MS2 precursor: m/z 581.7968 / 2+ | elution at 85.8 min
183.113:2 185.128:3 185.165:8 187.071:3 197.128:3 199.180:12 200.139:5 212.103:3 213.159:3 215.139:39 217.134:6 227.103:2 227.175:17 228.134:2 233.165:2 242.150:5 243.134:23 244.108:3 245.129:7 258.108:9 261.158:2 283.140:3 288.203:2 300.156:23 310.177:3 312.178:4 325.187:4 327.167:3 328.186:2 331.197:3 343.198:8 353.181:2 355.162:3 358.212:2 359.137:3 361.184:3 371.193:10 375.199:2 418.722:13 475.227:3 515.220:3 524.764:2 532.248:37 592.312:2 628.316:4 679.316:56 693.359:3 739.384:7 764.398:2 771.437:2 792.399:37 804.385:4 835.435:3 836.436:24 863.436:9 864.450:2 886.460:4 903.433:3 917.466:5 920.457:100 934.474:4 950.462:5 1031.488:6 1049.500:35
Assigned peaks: 361.184 y3; 475.227 y4; 532.248 y5; 679.316 y6; 792.399 y7; 863.436 y8; 920.457 y9; 1049.500 y10; 243.134 b2; 300.156 b3; 371.193 b4; 515.220 y5-NH3; 903.433 y9-NH3; 1031.488 y10-H2O; 353.181 b4-H2O; 215.139 a2; 343.198 a4; 185.128 internal AL; 187.071 internal EG; 233.165 internal LF-CO; 242.150 internal GAL; 258.108 internal EGA; 261.158 internal LF
Top hit: IEGALFGNGER
Match confidence: confident
Competing matches: nothing close
Molecular formula: C50H79N15O17
Calculated mass: 1161.5778 Da
Intensity explained: 68%
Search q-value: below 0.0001
Source protein: 2-isopropylmalate synthase (leuA-2, Q8KAP9)
Residues: 267-277
Species: Chlorobaculum tepidum

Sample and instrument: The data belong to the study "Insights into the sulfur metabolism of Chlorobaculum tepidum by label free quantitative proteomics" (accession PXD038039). The sample under study is from Chlorobaculum tepidum TLS. Sample conditions: material: whole cell lysate; time: 40 hours post incubation. The peptides come from proteins digested with trypsin. Fragmentation used: HCD.